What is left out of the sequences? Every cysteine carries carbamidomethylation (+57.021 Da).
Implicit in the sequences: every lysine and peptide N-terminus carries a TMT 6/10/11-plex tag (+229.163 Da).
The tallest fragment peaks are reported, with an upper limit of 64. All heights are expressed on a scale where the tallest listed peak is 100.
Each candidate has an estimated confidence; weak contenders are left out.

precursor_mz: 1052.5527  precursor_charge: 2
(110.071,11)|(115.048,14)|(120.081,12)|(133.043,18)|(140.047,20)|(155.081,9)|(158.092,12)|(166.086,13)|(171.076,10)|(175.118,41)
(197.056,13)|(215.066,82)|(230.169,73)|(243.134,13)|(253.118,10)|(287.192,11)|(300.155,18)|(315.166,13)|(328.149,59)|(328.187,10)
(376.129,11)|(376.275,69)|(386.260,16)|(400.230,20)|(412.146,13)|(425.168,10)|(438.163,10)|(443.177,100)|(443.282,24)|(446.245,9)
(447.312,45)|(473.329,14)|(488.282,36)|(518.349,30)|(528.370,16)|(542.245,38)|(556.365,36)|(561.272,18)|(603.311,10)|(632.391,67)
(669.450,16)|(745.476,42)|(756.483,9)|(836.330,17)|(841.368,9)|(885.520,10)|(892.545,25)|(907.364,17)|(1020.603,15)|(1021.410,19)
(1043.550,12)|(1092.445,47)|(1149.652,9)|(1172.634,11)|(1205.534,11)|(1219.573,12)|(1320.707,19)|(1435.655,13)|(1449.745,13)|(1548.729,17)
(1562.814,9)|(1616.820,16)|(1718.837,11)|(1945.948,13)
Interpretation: GVGIISEGTETVEDIAER [almost certain]
PTMs: only the fixed ones
Formula: C86[13C]4H151N22[15N]O34
Theoretical neutral mass: 2103.0898 Da
Precursor error: +0.5 ppm
Share of listed intensity explained: 29%
From protein: Sodium/potassium-transporting ATPase subunit alpha (NEMVEDRAFT_v1g186331, A7S6M1)
Protein positions: 674-691
Species: Nematostella vectensis
Precursor neutral mass: 2103.091 Da
Order not shown by the fragments: G8-E10, T11-E13, I15-E17
Marked peaks:
230.17: intact tag
175.12: y1
488.28: y4
556.37: b4
443.28: b3
300.16: internal DIA
1548.73: y14
386.26: b2
669.45: b5
528.37: a4
1616.82: b14
1435.66: y13
1219.57: y11
1043.55: precursor-H2O²⁺
158.09: y1-NH3
287.19: b1
1172.63: b10
1718.84: y16
603.31: y5
885.52: b7
756.48: b6

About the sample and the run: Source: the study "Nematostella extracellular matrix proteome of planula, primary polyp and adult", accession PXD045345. Derived from Nematostella vectensis. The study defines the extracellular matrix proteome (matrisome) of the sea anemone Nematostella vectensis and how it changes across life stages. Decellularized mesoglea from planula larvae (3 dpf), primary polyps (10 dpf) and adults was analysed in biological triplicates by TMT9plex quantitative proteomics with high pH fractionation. Recorded for this sample: material: decellularized mesoglea (extracellular matrix). Cleaved with trypsin. Spectra were acquired on Q Exactive.